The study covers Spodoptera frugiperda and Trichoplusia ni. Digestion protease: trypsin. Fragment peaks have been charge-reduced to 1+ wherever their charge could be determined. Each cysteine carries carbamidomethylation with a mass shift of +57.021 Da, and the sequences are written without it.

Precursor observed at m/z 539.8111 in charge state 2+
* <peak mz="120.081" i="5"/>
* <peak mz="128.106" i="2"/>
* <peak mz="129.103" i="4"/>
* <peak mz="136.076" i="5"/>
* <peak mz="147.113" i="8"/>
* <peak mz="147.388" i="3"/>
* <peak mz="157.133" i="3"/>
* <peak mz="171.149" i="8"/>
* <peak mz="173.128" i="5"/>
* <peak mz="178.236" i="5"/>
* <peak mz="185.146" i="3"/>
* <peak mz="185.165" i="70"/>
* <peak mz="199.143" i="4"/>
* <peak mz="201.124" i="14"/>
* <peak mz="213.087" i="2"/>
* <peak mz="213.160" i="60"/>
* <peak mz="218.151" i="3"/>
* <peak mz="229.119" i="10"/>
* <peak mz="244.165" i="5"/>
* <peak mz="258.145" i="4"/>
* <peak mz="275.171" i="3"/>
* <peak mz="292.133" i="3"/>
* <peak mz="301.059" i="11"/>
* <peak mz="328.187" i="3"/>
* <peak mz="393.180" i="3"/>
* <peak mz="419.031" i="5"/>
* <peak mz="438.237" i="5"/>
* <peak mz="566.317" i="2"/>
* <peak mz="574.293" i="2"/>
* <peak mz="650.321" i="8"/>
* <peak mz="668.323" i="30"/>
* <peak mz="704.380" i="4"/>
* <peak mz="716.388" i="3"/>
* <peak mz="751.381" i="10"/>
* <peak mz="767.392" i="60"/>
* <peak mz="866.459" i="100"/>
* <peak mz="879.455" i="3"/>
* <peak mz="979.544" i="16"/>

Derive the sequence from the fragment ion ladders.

The neutral mass is 1077.608 Da for the 2+ precursor at m/z 539.8111.

The y-ion series, read from the C-terminus, with a start of 19.018 (water plus a proton):
y1 147.113: +128.095 = K
y2 275.171: +128.058 = Q
y3 438.237: +163.066 = Y
y5 668.323: +230.086 = possibly E + T (order not shown)
y6 767.392: +99.069 = V
y7 866.459: +99.067 = V
y8 979.544: +113.085 = L/I
From the end of the y ladder to the whole peptide (MH+): 99.07 = V

Putting the steps together: VLVV{230.086}YQK. This is not a full sequence. Mass does not tell L from I, so L stands for either.

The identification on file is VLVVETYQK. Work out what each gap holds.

Gap 230.086 -> ET (230.090)
Calculated mass 1077.607 Da; observed 1077.608 Da.

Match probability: 99%
Peak assignments:
129.103  y1-H2O
136.076  imm Y
147.113  y1
171.149  int VV-CO
185.165  a2
199.143  int VV
201.124  int VE-CO
213.160  b2
229.119  int VE
258.145  y2-NH3
275.171  y2
328.187  int VVE
393.180  int TYQ
438.237  y3
668.323  y5
767.392  y6
866.459  y7
979.544  y8